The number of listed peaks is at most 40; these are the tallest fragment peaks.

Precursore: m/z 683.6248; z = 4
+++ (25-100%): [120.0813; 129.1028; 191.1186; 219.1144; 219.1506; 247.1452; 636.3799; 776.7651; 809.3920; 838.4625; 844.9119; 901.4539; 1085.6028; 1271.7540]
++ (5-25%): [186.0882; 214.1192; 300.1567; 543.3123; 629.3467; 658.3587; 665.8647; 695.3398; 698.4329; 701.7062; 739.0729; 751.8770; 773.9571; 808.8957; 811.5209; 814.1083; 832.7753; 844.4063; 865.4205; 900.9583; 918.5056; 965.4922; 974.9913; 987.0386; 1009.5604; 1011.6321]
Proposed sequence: AFGQLLEHSSDFKPYSLIARPNIK
Estimated confidence: 0.90
Alternatives: nothing close
Elemental formula: C126H195N33O35
Theoretical neutral mass: 2730.4493 Da
Precursor error: +7.6 ppm
Share of listed intensity explained: 54%
Bonds covered: 11 of 23
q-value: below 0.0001
Protein match: Archaeal Lon protease (lon, Q6LY07)
Observed mass: 2730.470 Da
Order not shown by the fragments: G3-Q4, L6-E7, S9-D11, F12-K13, P14-Y15, S16-L17, A19-K24
Annotation: 120.0813 is Imm-F | 191.1186 is a2 | 838.4625 is y22^3 | 636.3799 is y11^2 | 129.1028 is y1-H2O | 776.7651 is y20^3 | 219.1144 is b2 | 1271.7540 is y11 | 739.0729 is y19^3 | 918.5056 is y16^2 | 186.0882 is int GQ | 1011.6321 is y9 | 987.0386 is y17^2 | 698.4329 is y6 | 773.9571 is y13^2 | 965.4922 is b9-H2O | 811.5209 is y7 | 658.3587 is y17^3 | 665.8647 is y23^4

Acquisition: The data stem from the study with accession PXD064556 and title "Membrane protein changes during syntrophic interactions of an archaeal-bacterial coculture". Species in the dataset: Nitratidesulfovibrio vulgaris str. Hildenborough and Methanococcus maripaludis S2. Recorded for this sample: material: whole cells; medium: CCMA medium, anaerobic, 37 °C; time: stationary phase. Protease used: trypsin. Recorded with HCD fragmentation (instrument: Orbitrap Exploris 480).